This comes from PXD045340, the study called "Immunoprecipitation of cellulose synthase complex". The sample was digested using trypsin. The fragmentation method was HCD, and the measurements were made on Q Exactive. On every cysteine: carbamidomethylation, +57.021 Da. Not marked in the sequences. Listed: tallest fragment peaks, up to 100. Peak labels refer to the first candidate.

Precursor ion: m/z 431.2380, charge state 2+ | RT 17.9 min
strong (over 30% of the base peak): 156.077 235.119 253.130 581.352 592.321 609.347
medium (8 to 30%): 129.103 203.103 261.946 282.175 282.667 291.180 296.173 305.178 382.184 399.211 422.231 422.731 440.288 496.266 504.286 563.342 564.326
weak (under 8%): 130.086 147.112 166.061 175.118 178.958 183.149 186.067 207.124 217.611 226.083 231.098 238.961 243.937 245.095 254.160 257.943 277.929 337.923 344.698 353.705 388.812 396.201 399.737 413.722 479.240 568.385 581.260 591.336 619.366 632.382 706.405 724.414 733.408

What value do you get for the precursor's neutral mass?
Computed: 860.461 Da. Method: (m/z − 1.00728) × 2.

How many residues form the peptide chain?
Its length is 7 residues.

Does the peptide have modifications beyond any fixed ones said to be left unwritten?
Modifications to report: none.

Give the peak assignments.
y1 156.077; b2-NH3 226.083; y2-H2O 235.119; y2 253.130; internal RP 254.160; b5-H2O++ 296.173; b5++ 305.178; b6-H2O++ 344.698; b6++ 353.705; b3-NH3 382.184; b3 399.211; p-H2O++ 422.231; p-NH3++ 422.731; b4-NH3 479.240; b4 496.266; a5 581.352; b5-H2O 591.336; b5-NH3 592.321; b5 609.347; y5 619.366; b6 706.405; y6 733.408

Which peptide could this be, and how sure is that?
1) QNRPIPH [99%]

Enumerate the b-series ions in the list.
b3, b4, b5 and b6.